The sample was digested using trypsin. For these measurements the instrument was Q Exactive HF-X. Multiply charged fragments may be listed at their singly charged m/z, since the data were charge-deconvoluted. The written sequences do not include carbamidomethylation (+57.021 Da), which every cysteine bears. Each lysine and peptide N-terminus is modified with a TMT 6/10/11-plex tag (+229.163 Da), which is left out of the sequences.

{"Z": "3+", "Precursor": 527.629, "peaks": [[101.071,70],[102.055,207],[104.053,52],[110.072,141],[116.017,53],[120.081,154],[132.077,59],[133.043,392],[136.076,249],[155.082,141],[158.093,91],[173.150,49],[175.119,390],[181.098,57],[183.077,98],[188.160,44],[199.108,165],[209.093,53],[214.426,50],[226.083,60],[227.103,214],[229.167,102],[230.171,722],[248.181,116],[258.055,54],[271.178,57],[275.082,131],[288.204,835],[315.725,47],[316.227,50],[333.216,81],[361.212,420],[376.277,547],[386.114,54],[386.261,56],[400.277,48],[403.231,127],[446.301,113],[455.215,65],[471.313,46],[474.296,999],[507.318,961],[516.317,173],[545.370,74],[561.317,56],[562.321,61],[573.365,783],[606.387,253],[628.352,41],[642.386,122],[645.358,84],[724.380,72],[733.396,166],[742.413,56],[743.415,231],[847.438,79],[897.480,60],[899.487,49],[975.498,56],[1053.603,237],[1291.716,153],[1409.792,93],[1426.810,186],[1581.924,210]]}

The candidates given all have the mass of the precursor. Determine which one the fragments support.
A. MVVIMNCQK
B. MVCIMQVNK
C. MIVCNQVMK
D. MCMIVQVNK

C fits best.

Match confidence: secure
Assignments:
* 376.277 = y1
* 507.318 = y2
* 606.387 = y3
* 361.212 = b1
* 474.296 = b2
* 573.365 = b3
* 733.396 = b4
* 847.438 = b5
* 975.498 = b6
* 333.216 = a1
* 446.301 = a2
* 545.370 = a3
* 101.071 = imm Q
* 104.053 = imm M
* 133.043 = imm C(cam)
* 230.171 = whole tag